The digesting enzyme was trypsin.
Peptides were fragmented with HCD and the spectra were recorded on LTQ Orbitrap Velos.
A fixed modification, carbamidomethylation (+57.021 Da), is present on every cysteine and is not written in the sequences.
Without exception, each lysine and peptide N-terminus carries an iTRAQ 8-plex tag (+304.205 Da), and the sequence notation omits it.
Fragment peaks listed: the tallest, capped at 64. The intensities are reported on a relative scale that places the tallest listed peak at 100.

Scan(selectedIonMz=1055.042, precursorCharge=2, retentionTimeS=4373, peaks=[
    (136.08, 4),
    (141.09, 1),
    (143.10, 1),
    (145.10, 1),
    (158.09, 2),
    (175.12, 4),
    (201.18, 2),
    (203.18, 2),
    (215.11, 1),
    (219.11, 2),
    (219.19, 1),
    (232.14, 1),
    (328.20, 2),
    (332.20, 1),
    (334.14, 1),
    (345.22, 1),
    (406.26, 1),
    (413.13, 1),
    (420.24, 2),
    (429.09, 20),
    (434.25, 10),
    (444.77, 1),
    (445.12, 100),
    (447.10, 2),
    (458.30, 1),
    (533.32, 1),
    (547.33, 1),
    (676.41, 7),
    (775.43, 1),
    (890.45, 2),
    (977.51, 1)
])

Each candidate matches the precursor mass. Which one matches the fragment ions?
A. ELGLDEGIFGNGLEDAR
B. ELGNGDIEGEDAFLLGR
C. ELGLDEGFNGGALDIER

B fits best. Matched b and y ions per candidate: 3 for A, 10 for B and 3 for C.

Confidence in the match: 99%
Peak identities: 434.25 [b1], 676.41 [y6], 175.12 [y1], 890.45 [b6], 158.09 [y1-NH3], 328.20 [y3-NH3], 215.11 [y2-NH3], 232.14 [y2], 977.51 [y9], 406.26 [a1], 332.20 [internal AFL], 458.30 [y4], 547.33 [b2], 345.22 [y3], 334.14 [internal DAF], 775.43 [b5]